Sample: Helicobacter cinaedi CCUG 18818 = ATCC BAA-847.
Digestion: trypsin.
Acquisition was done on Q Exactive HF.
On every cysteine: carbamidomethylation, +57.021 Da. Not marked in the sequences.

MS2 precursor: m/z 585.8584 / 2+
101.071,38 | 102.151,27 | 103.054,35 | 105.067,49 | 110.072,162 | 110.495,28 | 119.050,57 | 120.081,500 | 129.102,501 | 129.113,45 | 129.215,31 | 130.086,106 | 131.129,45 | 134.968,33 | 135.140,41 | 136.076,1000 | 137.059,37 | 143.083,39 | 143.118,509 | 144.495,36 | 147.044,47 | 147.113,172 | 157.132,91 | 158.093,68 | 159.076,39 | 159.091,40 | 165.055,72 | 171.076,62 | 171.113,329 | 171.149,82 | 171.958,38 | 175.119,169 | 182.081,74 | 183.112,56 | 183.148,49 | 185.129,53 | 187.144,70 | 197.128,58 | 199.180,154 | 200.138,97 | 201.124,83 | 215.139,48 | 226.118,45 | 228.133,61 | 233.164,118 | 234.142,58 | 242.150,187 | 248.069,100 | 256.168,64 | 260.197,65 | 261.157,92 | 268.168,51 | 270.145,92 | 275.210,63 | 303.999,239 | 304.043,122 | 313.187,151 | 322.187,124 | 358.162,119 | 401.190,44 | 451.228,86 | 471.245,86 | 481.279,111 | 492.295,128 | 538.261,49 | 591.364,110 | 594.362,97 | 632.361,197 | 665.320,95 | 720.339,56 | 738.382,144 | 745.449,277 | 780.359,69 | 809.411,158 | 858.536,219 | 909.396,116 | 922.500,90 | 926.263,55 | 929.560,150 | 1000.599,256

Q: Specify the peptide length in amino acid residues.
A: 11 residues in total.

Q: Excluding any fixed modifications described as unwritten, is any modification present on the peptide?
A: No reportable modification.

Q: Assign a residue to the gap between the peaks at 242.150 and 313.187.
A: With a residue mass of 71.037, alanine (A) matches the gap of 71.037.

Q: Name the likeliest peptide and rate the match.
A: {"AVAAIIDELKK": 0.99}

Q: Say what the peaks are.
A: 147.11 is y1; 275.21 is y2; 632.36 is y5; 745.45 is y6; 858.54 is y7; 929.56 is y8; 1000.60 is y9; 171.11 is b2; 242.15 is b3; 313.19 is b4; 129.10 is y1-H2O; 130.09 is y1-NH3; 492.30 is y9-NH3++; 143.12 is a2; 256.17 is internal-AAI; 358.16 is internal-IDE; 471.25 is internal-IIDE

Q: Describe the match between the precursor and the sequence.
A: We calculate m/z 585.8583, so the error is +0.2 ppm.